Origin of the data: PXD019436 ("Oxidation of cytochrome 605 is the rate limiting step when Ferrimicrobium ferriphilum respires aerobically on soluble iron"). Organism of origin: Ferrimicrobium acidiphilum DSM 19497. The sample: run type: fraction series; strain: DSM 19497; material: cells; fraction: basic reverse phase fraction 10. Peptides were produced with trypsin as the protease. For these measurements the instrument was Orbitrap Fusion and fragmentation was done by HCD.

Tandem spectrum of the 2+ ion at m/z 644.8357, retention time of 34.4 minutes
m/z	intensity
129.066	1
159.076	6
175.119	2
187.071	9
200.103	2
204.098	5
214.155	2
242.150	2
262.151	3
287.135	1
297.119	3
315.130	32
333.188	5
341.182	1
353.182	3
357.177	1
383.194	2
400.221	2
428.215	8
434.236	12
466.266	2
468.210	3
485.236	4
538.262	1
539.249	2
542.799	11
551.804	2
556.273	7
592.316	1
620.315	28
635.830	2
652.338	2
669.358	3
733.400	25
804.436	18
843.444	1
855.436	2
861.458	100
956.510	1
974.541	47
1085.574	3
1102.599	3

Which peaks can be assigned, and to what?
129.066 int GA, 159.076 a2, 175.119 y1, 187.071 b2, 200.103 int AQ, 214.155 int QL-28, 242.150 int QL, 262.151 y2, 287.135 a3, 297.119 b3-18, 315.130 b3, 333.188 y3, 400.221 a4, 428.215 b4, 434.236 y4, 468.210 b5-17, 485.236 b5, 538.262 b6-18, 539.249 b6-17, 542.799 y10-18^2, 551.804 y10^2, 556.273 b6, 620.315 y5, 635.830 precursor-18^2, 669.358 b7, 733.400 y6, 804.436 y7, 843.444 y8-18, 855.436 b8, 861.458 y8, 974.541 y9, 1085.574 y10-17, 1102.599 y10

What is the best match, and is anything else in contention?
DAQLGALWTASR
Reliability: 0.99
Other possibilities: nothing close

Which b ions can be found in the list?
b2, b3, b4, b5, b6, b7 and b8.

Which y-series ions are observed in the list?
y1, y2, y3, y4, y5, y6, y7, y8, y9 and y10.

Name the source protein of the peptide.
Cytochrome aa3 subunit 3 (FEAC_24980, A0A0D8FRA8), residues 22 to 33.